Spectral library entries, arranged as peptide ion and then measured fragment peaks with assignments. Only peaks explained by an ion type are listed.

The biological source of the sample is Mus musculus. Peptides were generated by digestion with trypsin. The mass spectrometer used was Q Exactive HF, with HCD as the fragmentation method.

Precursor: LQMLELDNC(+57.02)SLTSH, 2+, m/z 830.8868
101.0710   3 "imm(Q)"
104.0528   3 "imm(M)"
110.0712   10 "imm(H)"
156.0763   26 "y1+"
173.1278   2 "int. SL-CO"
197.1280   3 "int. LT-H2O"
201.1225   1 "int. SL"
214.1541   4 "a2+"
215.1384   4 "int. LT"
217.1363   14 "int. ML-CO"
225.0979   5 "y2-H2O+"
225.1226   22 "b2-NH3+"
230.0764   2 "int. DN"
232.1106   1 "int. QM-CO"
242.1490   100 "b2+"
243.1078   15 "y2+"
243.1327   9 "int. LE"
245.1311   9 "int. ML"
260.1056   5 "int. QM"
275.0798   3 "int. NC(+57.02)"
344.1549   14 "y3+"
356.1633   6 "b3-NH3+"
356.2171   2 "int. LEL"
362.1109   1 "int. NC(+57.02)S"
373.1895   25 "b3+"
374.1706   7 "int. MLE"
390.1068   1 "int. DNC(+57.02)"
457.2429   5 "y4+"
477.1370   1 "int. DNC(+57.02)S"
486.2724   2 "b4+"
487.2588   1 "int. MLEL"
502.2306   2 "int. QMLE"
526.2624   1 "y5-H2O+"
544.2725   8 "y5+"
615.3140   1 "b5+"
704.3010   6 "y6+"
818.3441   8 "y7+"
933.3665   13 "y8+"
1028.4421   2 "y9-H2O+"
1046.4508   13 "y9+"
1157.4869   4 "y10-H2O+"
1158.4763   3 "y10-NH3+"
1175.4946   12 "y10+"
1288.5835   7 "y11+"
1419.6251   9 "y12+"
Conf.: 99%

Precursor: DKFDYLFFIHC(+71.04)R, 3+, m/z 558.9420
110.0714   16 "imm(H)"
112.0869   2 "imm(R-NH3)"
120.0808   100 "imm(F)"
136.0755   41 "imm(Y)"
158.0921   2 "y1-NH3+"
175.1187   17 "y1+"
226.1182   16 "b2-H2O+"
227.1025   2 "b2-NH3+"
233.1643   6 "int. LF-CO"
235.1074   4 "int. FD-CO"
243.6156   9 "y3++"
244.1313   5 "b2+"
249.1591   6 "int. YL-CO"
251.1021   12 "int. DY-CO"
251.1478   3 "int. IH"
261.1587   4 "int. LF"
263.1020   13 "int. FD"
267.1479   5 "int. FF-CO"
277.1550   5 "int. YL"
279.0972   10 "int. DY"
295.1441   3 "int. FF"
300.1564   3 "y4++"
312.1112   4 "int. HC(+71.04)"
332.1366   5 "y2-NH3+"
335.1491   2 "b5++"
349.1647   13 "y2+"
363.2063   1 "a3+"
373.1859   4 "b3-H2O+"
391.1982   5 "b3+"
392.1817   5 "int. DYL"
398.2180   3 "int. FIH"
426.1630   10 "int. FDY"
447.2265   2 "y6++"
469.1960   7 "y3-NH3+"
486.2229   32 "y3+"
488.2177   3 "b4-H2O+"
506.2244   4 "b4+"
539.2520   3 "int. FDYL"
554.2606   1 "int. KFDY"
599.3073   23 "y4+"
669.2852   4 "b5+"
729.3474   2 "y5-NH3+"
746.3752   25 "y5+"
764.3575   1 "b6-H2O+"
782.3722   4 "b6+"
876.4119   2 "y6-NH3+"
893.4440   24 "y6+"
929.4360   2 "b7+"
1006.5261   5 "y7+"
1169.5847   2 "y8+"
Conf.: 90%